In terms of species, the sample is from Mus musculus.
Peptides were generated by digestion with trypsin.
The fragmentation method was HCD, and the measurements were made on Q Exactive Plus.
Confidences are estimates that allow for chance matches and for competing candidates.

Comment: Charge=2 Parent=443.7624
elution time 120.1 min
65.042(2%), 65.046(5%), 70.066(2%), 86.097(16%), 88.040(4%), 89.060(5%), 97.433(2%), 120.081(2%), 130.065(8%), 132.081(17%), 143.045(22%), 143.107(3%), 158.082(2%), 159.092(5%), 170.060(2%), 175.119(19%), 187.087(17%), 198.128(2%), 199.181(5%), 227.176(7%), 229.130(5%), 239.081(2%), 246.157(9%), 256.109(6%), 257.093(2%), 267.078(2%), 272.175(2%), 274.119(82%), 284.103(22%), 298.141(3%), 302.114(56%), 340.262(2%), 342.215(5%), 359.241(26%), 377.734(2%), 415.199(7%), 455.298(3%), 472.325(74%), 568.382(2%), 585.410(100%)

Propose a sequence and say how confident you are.
DWLLLAR
Estimated probability: 99%

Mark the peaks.
86.097 is L/I immonium | 88.040 is a1 | 159.092 is W immonium | 175.119 is y1 | 199.181 is int. LL-CO | 227.176 is int. LL | 229.130 is y2-NH3 | 246.157 is y2 | 274.119 is a2 | 284.103 is b2-H2O | 302.114 is b2 | 340.262 is int. LLL | 342.215 is y3-NH3 | 359.241 is y3 | 377.734 is y6-NH3^2 | 415.199 is b3 | 455.298 is y4-NH3 | 472.325 is y4 | 568.382 is y5-NH3 | 585.410 is y5